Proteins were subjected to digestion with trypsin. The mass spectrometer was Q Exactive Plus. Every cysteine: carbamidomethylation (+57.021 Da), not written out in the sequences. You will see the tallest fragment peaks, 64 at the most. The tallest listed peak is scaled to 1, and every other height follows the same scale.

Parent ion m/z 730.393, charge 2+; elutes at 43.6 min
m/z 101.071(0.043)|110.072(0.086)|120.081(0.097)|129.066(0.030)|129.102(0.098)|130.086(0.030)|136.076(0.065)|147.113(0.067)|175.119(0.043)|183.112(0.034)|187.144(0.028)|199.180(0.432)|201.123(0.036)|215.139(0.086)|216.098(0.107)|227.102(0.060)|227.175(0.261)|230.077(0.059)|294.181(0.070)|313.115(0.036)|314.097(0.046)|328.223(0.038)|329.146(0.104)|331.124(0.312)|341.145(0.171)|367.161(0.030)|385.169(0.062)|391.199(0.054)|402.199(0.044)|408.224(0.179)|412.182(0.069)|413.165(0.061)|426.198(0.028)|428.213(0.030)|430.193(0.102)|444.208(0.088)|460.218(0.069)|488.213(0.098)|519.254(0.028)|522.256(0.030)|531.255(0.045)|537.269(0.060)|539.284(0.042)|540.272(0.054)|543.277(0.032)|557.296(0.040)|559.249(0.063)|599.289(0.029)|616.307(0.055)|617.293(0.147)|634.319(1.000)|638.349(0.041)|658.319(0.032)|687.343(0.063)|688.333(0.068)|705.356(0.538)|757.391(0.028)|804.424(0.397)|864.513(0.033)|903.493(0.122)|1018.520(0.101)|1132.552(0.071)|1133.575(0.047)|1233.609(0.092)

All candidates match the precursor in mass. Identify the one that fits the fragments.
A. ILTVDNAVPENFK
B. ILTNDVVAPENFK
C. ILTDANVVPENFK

It is B, ILTNDVVAPENFK. Matched b and y ions: 10 for A, 14 for B and 9 for C.

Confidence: high, 99%
What each peak is:
  147.113 y1
  294.181 y2
  408.224 y3
  537.269 y4
  634.319 y5
  705.356 y6
  804.424 y7
  903.493 y8
  1018.520 y9
  1132.552 y10
  1233.609 y11
  227.175 b2
  328.223 b3
  557.296 b5
  129.102 y1-H2O
  130.086 y1-NH3
  391.199 y3-NH3
  519.254 y4-H2O
  616.307 y5-H2O
  617.293 y5-NH3
  687.343 y6-H2O
  688.333 y6-NH3
  539.284 b5-H2O
  638.349 b6-H2O
  199.180 a2
  187.144 int(LT-CO)
  215.139 int(LT)
  216.098 int(TN)
  227.102 int(PE)
  230.077 int(ND)
  313.115 int(TND-H2O)
  329.146 int(NDV)
  331.124 int(TND)
  341.145 int(PEN)
  412.182 int(APEN)
  428.213 int(NDVV)
  430.193 int(TNDV)
  444.208 int(LTND)
  488.213 int(PENF)
  120.081 imm(F)